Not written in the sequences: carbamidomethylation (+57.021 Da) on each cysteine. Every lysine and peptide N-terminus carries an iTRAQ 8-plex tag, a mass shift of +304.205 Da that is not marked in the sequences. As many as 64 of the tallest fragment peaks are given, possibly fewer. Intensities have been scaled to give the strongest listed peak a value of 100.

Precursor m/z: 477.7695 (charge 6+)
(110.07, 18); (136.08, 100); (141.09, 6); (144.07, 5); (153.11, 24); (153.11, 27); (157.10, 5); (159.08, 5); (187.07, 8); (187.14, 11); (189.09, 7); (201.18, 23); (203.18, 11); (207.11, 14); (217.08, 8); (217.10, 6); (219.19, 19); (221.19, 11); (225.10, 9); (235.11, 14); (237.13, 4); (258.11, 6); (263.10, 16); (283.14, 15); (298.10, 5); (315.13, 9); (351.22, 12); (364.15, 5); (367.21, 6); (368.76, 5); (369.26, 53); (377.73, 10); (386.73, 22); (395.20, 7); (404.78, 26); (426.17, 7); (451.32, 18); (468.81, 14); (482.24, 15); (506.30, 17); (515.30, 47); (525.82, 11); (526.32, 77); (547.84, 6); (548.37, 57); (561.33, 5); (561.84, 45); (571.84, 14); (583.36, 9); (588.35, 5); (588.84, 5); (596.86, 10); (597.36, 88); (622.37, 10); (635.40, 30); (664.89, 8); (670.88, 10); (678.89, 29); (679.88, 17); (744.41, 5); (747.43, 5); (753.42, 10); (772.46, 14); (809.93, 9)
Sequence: KAQDAAYFDTLGTVHSPK
Confidence: high
Elemental formula: C108[13C]21H205N32[15N]3O37; Precursor error: -4.1 ppm; Matched intensity: 77%; Order not fixed by the main ion series: G12-V14
Annotation:
110.07 H immonium
136.08 Y immonium
159.08 GT internal
187.07 DA internal
189.09 DT-CO internal
207.11 AY-CO internal
217.08 DT internal
225.10 HS internal
235.11 AY internal
237.13 VH internal
258.11 DAA internal
263.10 FD internal
315.13 AQD internal
364.15 FDT internal
369.26 b_1(2+)
377.73 y_4-H2O(2+)
386.73 y_4(2+)
395.20 GTVH internal
404.78 b_2(2+)
426.17 YFD internal
451.32 y_1
468.81 b_3(2+)
506.30 y_7-H2O(2+)
515.30 y_7(2+)
526.32 b_4(2+)
548.37 y_2
561.84 b_5(2+)
571.84 y_8(2+)
588.35 b_6-H2O(2+)
588.84 b_6-NH3(2+)
597.36 b_6(2+)
622.37 y_9(2+)
635.40 y_3
670.88 y_10-H2O(2+)
678.89 b_7(2+)
679.88 y_10(2+)
744.41 y_11-H2O(2+)
753.42 y_11(2+)
772.46 y_4
809.93 b_9(2+)

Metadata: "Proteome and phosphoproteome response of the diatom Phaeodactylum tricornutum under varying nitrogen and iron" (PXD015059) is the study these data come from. Organism(s): Phaeodactylum tricornutum. Recorded for this sample: material: cells; fraction: fraction 1. Measured on LTQ Orbitrap Velos.